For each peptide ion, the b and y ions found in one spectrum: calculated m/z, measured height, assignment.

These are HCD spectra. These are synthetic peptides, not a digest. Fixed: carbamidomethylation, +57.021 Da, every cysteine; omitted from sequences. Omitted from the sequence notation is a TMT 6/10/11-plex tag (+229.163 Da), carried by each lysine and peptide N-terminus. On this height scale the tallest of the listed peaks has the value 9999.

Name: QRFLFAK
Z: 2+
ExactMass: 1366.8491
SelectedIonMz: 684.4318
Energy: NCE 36
mz_array: [376.276,854.534,514.330,594.381,707.465,447.313,992.588,358.229,661.398,921.551,774.482]
intensity_array: [9999,7001,5497,4199,3899,3601,3401,2300,1600,1500,800]
ion: ["y1","y5","b2","y3","y4","y2","b6","b1","b3","b5","b4"]

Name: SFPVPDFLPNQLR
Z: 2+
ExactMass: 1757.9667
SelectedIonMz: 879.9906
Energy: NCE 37
mz_array: [317.202,464.271,887.510,660.392,1099.589,1295.711,175.119,627.357,872.472,561.323,1019.540,1132.624,740.441,288.203,1442.779,416.262,1198.658,1002.537,550.298,530.305]
intensity_array: [9999,9301,6201,4299,3999,3798,2900,2500,2500,1700,1100,1000,700,600,600,500,500,400,300,200]
ion: ["b1","b2","y7","b4","y9","y11","y1","y5","b6","b3","b7","b8","y6","y2","y12","y3","y10","y8","y9²⁺","y4"]

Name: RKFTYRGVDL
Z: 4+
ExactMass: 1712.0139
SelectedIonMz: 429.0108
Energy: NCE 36
mz_array: [132.102,527.980,456.615,247.129,489.638,437.608,193.639,248.515,577.858,331.220,664.382,385.574,722.383,970.499,297.537,823.431]
intensity_array: [9999,8520,5556,5185,3332,2964,2593,2221,1852,1482,1482,1111,1111,1111,741,741]
ion: ["y1","b9³⁺","b7³⁺","y2","b8³⁺","b6³⁺","b1²⁺","b2³⁺","b5²⁺","b4³⁺","y9²⁺","b5³⁺","y6","y8","b3³⁺","y7"]

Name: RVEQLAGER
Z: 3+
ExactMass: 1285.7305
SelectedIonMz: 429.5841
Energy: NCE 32
mz_array: [432.220,175.119,556.817,361.183,492.295,545.304,307.695,463.785,371.724,428.266,673.363,614.382,193.639,742.441,802.405,901.474,216.614,304.162,983.584,243.174,386.271,273.156,855.525,926.562]
intensity_array: [9999,8598,6098,4899,4499,4299,4099,3300,3200,3000,2099,1700,1500,700,600,600,400,400,400,300,300,200,200,100]
ion: ["y4","y1","b8²⁺","y3","b7²⁺","y5","b3²⁺","b6²⁺","b4²⁺","b5²⁺","y6","b3","b1²⁺","b4","y7","y8","y4²⁺","y2","b7","b2²⁺","b1","y5²⁺","b5","b6"]